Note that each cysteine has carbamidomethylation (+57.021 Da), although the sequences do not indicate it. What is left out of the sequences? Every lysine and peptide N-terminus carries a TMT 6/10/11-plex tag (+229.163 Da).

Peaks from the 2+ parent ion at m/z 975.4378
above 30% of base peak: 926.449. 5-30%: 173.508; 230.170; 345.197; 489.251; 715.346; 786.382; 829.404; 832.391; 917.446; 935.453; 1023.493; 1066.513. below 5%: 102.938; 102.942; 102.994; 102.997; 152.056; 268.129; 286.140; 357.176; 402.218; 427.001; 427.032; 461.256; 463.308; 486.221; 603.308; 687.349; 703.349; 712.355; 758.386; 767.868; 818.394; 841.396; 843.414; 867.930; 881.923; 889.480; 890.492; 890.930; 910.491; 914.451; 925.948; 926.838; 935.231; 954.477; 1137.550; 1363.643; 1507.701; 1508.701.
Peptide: DGSPEAPAS(+79.97)PEREEVA
ID confidence: 99%
Chemical formula: C75[13C]4H126N20[15N]O34P
Monoisotopic mass: 1948.8618 Da
Precursor error: -0.4 ppm
Share of listed intensity explained: 73%
Backbone bonds with an ion: 8 of 15
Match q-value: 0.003
Species: Homo sapiens
Measured neutral mass: 1948.861 Da
Peptide ends: one end was not made by the enzyme
Peak assignments:
| m/z | ion |
|---|---|
| 230.170 | tag ion |
| 345.197 | b1 |
| 402.218 | b2 |
| 461.256 | a3 |
| 489.251 | b3 |
| 603.308 | y5 |
| 687.349 | a5 |
| 703.349 | b12-H3PO4++ |
| 715.346 | b5 |
| 758.386 | a6 |
| 767.868 | b13-H3PO4++ |
| 786.382 | b6 |
| 829.404 | y7 |
| 832.391 | b14-H3PO4++ |
| 881.923 | b15-H3PO4++ |
| 926.449 | precursor-H3PO4++ |
| 954.477 | b8 |
| 1023.493 | b9-H3PO4 |
| 1066.513 | y10-H3PO4 |
| 1137.550 | y11-H3PO4 |
| 1363.643 | y13-H3PO4 |
| 1507.701 | y15-H3PO4 |
| 1508.701 | y15-H3PO4 M+1 |

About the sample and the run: The sample under study is from Homo sapiens. Recorded for this sample: material: pituitary tumour tissue; clinical group: non-functioning pituitary tumour; extract: TiO2 phosphopeptide enrichment; tmt channels: non-invasive/non-recurrent (126), invasive (127, 129), recurrent (130); fraction: bRPLC fraction 6. The proteins had been digested by trypsin. The mass spectrometer used was LTQ Orbitrap, with HCD as the fragmentation method.